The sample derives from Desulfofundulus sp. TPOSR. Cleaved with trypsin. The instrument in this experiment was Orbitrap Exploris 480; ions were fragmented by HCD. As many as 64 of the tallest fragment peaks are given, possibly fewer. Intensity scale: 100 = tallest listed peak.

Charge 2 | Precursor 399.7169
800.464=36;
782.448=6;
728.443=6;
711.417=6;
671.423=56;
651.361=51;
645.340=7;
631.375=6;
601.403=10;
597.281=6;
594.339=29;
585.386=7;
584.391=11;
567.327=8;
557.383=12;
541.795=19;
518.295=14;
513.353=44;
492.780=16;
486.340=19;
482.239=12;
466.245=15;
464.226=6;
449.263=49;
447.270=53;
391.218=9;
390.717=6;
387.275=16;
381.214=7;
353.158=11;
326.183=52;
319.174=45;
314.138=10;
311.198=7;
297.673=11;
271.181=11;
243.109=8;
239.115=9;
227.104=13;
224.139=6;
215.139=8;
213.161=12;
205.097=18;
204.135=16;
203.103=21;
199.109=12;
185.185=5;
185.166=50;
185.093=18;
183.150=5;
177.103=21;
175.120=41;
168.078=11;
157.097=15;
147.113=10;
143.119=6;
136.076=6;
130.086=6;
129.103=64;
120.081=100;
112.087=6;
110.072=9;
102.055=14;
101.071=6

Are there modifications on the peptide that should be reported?
No, none to report.

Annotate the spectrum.
175.12  y1+
319.17  y3+
447.27  y4+
224.14  y4++
594.34  y5+
297.67  y5++
651.36  y6+
326.18  y6++
205.10  b2+
177.10  a2+
390.72  precursor-H2O++
112.09  imm(R-NH3)
120.08  imm(F)

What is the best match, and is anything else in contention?
- FGFKSGR (confidence 98%)
Apparently also in the isolation window: AGNAVVLR, 2+, precursor 400.25. Ions: b3+ 243.11, y3+ 387.28, y4+ 486.34, y5+ 557.38, y6+ 671.42, y7+ 728.44